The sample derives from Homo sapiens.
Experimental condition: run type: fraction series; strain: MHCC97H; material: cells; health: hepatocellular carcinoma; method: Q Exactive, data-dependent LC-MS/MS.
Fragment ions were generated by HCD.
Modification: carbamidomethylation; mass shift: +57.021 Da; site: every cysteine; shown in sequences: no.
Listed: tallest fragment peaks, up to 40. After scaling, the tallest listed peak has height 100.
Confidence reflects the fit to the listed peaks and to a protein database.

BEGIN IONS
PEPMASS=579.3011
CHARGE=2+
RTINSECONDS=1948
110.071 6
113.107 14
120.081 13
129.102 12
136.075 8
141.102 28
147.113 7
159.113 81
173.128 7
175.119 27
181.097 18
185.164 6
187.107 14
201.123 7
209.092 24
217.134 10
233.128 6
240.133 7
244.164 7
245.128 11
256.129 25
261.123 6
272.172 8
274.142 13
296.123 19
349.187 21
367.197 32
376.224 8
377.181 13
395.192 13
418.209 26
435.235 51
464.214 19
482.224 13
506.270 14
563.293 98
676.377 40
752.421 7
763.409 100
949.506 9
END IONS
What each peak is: y1 = 175.12, y3 = 435.24, y4 = 506.27, y5 = 563.29, y6 = 676.38, y7 = 763.41, y9 = 949.51, b2 = 209.09, b3 = 296.12, b4 = 395.19, b5 = 482.22, y3-NH3 = 418.21, b4-H2O = 377.18, b5-H2O = 464.21, a2 = 181.10, a4 = 367.20, internal-SV-CO = 159.11, internal-SL-CO = 173.13, internal-SV = 187.11, internal-SL = 201.12, internal-PY-CO = 233.13, internal-PY = 261.12, imm Y = 136.08
Suggested sequence: (pyro)-QPSVSLGAPYR
Match probability: 99%
Not ruled out: none
Elemental formula: C52H80N14O16 | Theoretical neutral mass: 1156.5877 Da | Mass error: -0.0 ppm | Intensity explained: 76% | Bonds covered: 8 of 10 | Protein: RNA-binding protein 14 (RBM14, Q96PK6) | Neutral mass: 1156.588 Da | Order taken from the database: Q1-P2, P9-Y10